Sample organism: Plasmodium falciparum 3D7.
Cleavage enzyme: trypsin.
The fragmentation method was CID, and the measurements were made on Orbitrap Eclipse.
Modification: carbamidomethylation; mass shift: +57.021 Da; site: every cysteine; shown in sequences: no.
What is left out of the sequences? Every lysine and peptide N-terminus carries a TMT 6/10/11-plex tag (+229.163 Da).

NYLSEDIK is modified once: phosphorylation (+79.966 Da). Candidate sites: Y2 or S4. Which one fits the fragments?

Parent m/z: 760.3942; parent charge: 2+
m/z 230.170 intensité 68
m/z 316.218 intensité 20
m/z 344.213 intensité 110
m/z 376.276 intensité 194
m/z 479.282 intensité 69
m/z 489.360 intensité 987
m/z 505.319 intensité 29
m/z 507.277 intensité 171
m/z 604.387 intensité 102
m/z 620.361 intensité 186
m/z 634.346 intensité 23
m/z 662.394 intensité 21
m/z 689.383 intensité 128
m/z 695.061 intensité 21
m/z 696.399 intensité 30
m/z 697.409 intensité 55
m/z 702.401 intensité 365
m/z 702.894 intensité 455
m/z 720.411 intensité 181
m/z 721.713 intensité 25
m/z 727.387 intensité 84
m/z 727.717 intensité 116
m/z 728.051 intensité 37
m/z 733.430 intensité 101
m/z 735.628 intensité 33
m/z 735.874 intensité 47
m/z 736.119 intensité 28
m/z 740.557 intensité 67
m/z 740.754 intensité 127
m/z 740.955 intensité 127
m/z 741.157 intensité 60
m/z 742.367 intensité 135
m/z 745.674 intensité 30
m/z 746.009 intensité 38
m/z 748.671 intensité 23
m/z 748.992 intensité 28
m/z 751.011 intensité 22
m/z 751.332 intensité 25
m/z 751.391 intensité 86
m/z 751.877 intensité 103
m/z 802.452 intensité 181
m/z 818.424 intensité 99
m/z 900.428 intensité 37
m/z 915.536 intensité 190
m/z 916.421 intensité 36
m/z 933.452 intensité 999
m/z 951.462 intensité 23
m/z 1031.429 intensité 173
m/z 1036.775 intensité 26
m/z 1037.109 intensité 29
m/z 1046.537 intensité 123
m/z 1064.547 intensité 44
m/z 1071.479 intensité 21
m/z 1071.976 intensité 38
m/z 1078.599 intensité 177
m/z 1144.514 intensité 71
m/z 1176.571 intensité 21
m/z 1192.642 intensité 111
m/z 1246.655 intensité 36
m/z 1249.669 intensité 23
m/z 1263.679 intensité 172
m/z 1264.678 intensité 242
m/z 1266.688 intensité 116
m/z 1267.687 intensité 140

On the basis of b2 at 507.277, b3 at 620.361 and y5 at 900.428, the site that fits is S4, not Y2. site: S4 | peptide: NYLS[Phospho]EDIK.

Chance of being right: 0.99
Interpreted peaks: y1 at 376.276, y2 at 489.360, y3 at 604.387, y4 at 733.430, y5 at 900.428, y7 at 1176.571, b1 at 344.213, b2 at 507.277, b3 at 620.361, b6 at 1031.429, b7 at 1144.514, y5-H3PO4 at 802.452, y6-H3PO4 at 915.536, y7-H3PO4 at 1078.599, b4-H3PO4 at 689.383, b5-H3PO4 at 818.424, b6-H3PO4 at 933.452, b7-H3PO4 at 1046.537, a1 at 316.218, a2 at 479.282, precursor-H2O 2+ at 751.391, precursor-NH3 2+ at 751.877, tag ion at 230.170